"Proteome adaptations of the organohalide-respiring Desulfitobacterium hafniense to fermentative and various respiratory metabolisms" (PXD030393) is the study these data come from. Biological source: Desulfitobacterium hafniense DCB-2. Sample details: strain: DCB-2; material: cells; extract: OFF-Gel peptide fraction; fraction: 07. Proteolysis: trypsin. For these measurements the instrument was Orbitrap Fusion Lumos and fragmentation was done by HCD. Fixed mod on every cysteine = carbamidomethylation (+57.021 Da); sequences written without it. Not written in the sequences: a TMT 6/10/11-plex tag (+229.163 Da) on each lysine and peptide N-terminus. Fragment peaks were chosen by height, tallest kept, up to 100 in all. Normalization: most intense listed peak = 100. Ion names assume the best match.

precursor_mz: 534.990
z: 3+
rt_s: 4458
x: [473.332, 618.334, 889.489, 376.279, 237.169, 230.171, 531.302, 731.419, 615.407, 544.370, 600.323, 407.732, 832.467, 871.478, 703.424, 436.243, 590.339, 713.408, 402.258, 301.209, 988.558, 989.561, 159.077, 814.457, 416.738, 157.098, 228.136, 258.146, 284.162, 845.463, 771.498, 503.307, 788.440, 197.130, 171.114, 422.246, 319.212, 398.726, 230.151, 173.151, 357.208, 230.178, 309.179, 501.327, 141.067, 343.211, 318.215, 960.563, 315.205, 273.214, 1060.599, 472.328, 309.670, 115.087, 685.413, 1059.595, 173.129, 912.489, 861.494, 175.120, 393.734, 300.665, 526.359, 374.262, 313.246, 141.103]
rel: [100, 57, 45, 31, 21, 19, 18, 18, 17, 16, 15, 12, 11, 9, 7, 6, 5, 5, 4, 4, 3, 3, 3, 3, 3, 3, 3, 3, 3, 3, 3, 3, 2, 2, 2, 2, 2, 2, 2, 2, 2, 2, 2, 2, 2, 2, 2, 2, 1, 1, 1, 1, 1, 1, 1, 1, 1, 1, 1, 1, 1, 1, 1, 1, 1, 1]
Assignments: 141.067 internal-TG-H2O; 157.098 internal-GV; 159.077 internal-TG; 171.114 internal-VA; 228.136 internal-GVA; 230.171 tag ion; 237.169 y2^2; 258.146 internal-TGV; 273.214 a1; 301.209 b1; 374.262 a2; 376.279 y1; 402.258 b2; 473.332 y2; 503.307 a3; 526.359 y3-H2O; 531.302 b3; 544.370 y3; 590.339 a4; 600.323 b4-H2O; 615.407 y4; 618.334 b4; 703.424 a5; 713.408 b5-H2O; 731.419 b5; 771.498 y6; 814.457 b6-H2O; 832.467 b6; 861.494 a7; 871.478 b7-H2O; 889.489 b7; 960.563 a8; 988.558 b8; 989.561 b8 M+1; 1059.595 b9; 1060.599 b9 M+1
Match: ATESITGVAAPK 99%
Formula: C65[13C]8H125N15[15N]2O22
Backbone bonds with an ion: 11 of 11
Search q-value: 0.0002
Precursor neutral mass: 1601.948 Da
Order taken from the database: none